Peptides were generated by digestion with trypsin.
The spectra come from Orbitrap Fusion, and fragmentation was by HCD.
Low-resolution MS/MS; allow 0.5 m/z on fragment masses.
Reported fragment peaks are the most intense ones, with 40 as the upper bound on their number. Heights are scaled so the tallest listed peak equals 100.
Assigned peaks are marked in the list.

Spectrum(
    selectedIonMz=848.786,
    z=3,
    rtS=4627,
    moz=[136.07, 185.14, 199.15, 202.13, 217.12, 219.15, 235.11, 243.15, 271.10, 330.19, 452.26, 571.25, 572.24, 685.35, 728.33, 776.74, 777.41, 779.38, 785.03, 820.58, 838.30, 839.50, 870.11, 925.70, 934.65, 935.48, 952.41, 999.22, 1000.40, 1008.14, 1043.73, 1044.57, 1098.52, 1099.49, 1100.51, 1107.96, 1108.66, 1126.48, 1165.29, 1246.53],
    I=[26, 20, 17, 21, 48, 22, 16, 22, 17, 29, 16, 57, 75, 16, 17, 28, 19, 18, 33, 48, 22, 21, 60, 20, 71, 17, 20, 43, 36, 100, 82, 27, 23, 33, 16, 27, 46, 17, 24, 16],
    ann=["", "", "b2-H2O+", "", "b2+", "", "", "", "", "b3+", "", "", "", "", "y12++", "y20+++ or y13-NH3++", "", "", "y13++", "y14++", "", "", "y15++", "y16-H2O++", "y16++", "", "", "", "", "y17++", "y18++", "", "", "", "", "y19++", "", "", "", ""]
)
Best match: SELEAFEVALENVRPTVEVK(ac)SR 30%
Neutral mass: 2543.336 Da